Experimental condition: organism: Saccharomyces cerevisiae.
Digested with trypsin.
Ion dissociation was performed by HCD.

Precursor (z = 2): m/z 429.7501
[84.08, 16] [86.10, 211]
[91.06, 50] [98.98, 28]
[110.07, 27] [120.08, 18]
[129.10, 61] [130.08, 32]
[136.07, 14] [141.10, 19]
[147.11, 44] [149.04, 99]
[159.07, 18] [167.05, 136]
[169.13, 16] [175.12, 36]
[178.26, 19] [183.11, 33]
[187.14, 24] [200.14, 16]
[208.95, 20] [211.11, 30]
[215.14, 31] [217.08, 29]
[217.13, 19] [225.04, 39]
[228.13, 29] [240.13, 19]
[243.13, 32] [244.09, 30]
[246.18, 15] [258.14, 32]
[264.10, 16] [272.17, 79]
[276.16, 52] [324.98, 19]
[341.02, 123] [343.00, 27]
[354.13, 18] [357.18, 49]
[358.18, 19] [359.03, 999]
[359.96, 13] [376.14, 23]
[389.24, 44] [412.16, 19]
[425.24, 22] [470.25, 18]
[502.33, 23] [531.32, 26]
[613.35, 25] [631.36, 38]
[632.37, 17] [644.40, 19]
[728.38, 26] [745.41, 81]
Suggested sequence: LNELIEK (confidence 99%)
Precursor error: -0.2 ppm | Matched intensity: 27% | Bond coverage: 6 of 6
Fragment matches: 84.08 (K-NH3 immonium); 86.10 (L/I immonium); 129.10 (y1-H2O); 130.08 (y1-NH3); 147.11 (y1); 200.14 (a2); 211.11 (b2-NH3); 228.13 (b2); 258.14 (y2-H2O); 276.16 (y2); 357.18 (b3); 389.24 (y3); 502.33 (y4); 613.35 (y5-H2O); 631.36 (y5); 728.38 (y6-NH3); 745.41 (y6)